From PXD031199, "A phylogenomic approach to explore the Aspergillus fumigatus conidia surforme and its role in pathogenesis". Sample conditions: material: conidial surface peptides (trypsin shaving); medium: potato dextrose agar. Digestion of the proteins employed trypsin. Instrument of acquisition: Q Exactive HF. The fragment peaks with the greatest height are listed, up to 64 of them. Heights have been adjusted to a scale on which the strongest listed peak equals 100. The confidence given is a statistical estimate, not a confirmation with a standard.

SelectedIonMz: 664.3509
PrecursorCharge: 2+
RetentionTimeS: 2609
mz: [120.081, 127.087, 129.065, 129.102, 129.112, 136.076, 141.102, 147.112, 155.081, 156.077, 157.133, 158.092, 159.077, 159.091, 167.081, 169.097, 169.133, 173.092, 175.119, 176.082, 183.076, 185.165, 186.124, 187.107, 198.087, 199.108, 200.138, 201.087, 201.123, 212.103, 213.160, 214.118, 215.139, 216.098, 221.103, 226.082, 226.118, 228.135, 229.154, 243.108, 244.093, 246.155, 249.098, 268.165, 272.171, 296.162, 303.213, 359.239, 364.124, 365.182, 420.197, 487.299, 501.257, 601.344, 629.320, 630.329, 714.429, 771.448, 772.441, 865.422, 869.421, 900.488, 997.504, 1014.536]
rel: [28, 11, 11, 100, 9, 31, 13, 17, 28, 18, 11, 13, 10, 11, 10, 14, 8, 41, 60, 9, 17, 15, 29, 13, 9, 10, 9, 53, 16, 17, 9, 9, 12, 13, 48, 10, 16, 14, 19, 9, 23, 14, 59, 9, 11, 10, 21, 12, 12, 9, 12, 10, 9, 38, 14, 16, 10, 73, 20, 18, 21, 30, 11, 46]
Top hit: EAINEGINQIAR (50%) / EAINEGINQLAR (50%)
Precursor neutral mass: 1326.687 Da
Fragment matches (first sequence): 129.11: imm(R), 158.09: y1-17, 173.09: a2, 175.12: y1, 183.08: b2-18, 201.09: b2, 246.16: y2, 296.16: b3-18, 359.24: y3, 487.30: y4, 601.34: y5, 714.43: y6, 771.45: y7, 900.49: y8, 997.50: y9-17, 1014.54: y9